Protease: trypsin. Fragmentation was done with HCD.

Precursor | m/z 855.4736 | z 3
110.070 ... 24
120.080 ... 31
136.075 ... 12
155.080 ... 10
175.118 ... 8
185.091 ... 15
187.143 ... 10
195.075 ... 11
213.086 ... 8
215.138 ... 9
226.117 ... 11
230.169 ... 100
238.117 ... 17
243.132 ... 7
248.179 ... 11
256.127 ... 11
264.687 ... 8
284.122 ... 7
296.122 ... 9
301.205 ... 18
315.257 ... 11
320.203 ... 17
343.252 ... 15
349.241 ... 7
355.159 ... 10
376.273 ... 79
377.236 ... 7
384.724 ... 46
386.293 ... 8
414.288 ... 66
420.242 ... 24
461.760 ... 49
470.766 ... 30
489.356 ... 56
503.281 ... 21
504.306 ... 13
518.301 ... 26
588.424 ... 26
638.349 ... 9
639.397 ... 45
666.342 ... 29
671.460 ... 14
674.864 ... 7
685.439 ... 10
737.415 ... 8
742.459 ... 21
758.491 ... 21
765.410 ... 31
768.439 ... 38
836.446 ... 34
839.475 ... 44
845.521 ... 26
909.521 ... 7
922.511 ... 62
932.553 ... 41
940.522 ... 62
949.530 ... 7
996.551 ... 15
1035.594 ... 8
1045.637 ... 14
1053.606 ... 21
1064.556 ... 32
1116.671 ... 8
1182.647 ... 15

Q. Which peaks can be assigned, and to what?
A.
- 376.273: y1 +K(+229.16)
- 489.356: y2 +I
- 588.424: y3 +V
- 909.521: y6 +SSM(+15.99)
- 996.551: y7 +S
- 301.205: b1 +(+229.16)-A
- 414.288: b2 +L
- 639.397: b4 +PQ
- 768.439: b5 +E
- 839.475: b6 +A
- 940.522: b7 +T
- 1053.606: b8 +I
- 1182.647: b9 +E
- 671.460: y4-CH4SO
- 758.491: y5-CH4SO
- 845.521: y6-CH4SO
- 932.553: y7-CH4SO
- 1045.637: y8-CH4SO
- 1116.671: y9-CH4SO
- 922.511: b7-H2O
- 1035.594: b8-H2O
- 386.293: a2
- 355.159: int PQE
- 230.169: whole tag

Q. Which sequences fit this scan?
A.
1. (+229.16)-ALPQEATIETTAISSSM(+15.99)VIK(+229.16) | 0.99

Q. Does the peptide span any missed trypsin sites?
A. There are none.

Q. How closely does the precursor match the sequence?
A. The expected m/z is 855.4801, making the error -7.6 ppm.